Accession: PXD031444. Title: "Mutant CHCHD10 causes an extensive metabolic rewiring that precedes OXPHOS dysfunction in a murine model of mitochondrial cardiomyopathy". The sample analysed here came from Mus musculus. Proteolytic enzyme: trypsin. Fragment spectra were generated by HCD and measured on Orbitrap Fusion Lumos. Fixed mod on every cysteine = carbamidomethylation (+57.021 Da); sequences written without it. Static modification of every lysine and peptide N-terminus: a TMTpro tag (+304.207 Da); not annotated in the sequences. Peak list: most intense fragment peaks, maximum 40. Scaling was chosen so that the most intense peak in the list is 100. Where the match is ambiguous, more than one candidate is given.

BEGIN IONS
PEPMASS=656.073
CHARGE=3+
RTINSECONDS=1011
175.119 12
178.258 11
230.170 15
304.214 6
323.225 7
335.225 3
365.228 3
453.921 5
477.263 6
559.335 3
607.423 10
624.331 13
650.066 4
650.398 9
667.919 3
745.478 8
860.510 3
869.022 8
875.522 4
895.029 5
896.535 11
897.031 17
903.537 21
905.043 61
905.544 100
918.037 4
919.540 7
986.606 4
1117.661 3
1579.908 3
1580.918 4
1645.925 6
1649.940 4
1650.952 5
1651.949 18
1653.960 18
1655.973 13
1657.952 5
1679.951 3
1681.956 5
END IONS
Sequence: GDKAHIEKR
Chance of being right: 0.99
Not ruled out: n/a
Mods: only the fixed ones; Chemical formula: C68[13C]21H151N19[15N]6O23; Theoretical neutral mass: 1965.1941 Da; Matched intensity: 14%; Protein match: 60 kDa heat shock protein, mitochondrial (Hspd1, P63038); Protein's organism: Mus musculus; Residues the ladder does not order: G1-D2, K3-A4, I6-E7
Fragment assignments:
| m/z | ion |
|---|---|
| 175.12 | y1 |
| 607.42 | y2 |
| 304.21 | y2²⁺ |
| 986.61 | y5 |
| 745.48 | y7²⁺ |
| 477.26 | b2 |
| 1117.66 | b5 |
| 559.34 | b5²⁺ |
| 650.07 | p-H2O³⁺ |
| 650.40 | p-NH3³⁺ |